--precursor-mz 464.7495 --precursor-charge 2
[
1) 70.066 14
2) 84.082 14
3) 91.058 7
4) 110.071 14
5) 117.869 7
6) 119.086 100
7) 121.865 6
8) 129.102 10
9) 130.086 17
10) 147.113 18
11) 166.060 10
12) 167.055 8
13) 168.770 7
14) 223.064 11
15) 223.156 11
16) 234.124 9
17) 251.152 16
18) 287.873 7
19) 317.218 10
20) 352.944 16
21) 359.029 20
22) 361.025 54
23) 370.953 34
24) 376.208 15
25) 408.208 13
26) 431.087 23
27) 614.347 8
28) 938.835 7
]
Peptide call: LHM(+15.99)VDAVK
Chance of being right: 99%
Modified residues: oxidation on M3
Calculated monoisotopic mass: 927.4848 Da
Intensity explained: 30%
Bonds covered: 4 of 7
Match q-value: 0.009
From protein: Lysine--tRNA ligase (lysS, A0ABN3ZEX4)
Residues: 323-330
Precursor neutral mass: 927.484 Da
Order taken from the database: M3-D5, A6-V7
Matched peaks:
- 147.113: y1
- 317.218: y3
- 408.208: y7^2
- 251.152: b2
- 129.102: y1-H2O
- 130.086: y1-NH3
- 614.347: y6-CH4SO
- 376.208: y7-CH4SO^2
- 223.156: a2
- 84.082: imm K-NH3
- 110.071: imm H

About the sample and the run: The sample was sourced from Bacillus atrophaeus ATCC 9372. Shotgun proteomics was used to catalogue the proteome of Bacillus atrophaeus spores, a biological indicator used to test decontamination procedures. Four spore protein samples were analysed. Recorded for this sample: strain: ATCC 9372; material: spores; extract: SDS-PAGE single band, trypsin digest. The digest was prepared with trypsin. The mass spectrometer was Q Exactive HF.